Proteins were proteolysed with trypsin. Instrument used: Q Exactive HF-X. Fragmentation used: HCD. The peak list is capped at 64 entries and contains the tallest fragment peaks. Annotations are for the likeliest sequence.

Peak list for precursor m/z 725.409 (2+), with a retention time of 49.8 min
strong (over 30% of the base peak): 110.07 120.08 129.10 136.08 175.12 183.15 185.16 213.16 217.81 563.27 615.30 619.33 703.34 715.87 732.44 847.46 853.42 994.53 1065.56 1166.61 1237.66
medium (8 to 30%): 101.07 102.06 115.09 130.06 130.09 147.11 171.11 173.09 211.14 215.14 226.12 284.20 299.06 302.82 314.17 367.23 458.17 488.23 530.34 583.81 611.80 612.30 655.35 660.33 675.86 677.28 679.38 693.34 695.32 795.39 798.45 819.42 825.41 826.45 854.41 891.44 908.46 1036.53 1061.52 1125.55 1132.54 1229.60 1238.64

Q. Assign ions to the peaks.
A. 147.11 y1+; 530.34 y5+; 732.44 y7+; 847.46 y8+; 994.53 y9+; 1065.56 y10+; 1166.61 y11+; 583.81 y11++; 1237.66 y12+; 619.33 y12++; 213.16 b2+; 284.20 b3+; 819.42 b8+; 129.10 y1-H2O+; 130.09 y1-NH3+; 367.23 b4-H2O+; 185.16 a2+; 120.08 immonium F

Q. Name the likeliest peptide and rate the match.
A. VLATAFDTTLGGRK (confidence 99%)

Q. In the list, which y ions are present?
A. y1, y5, y7, y8, y9, y10, y11 and y12.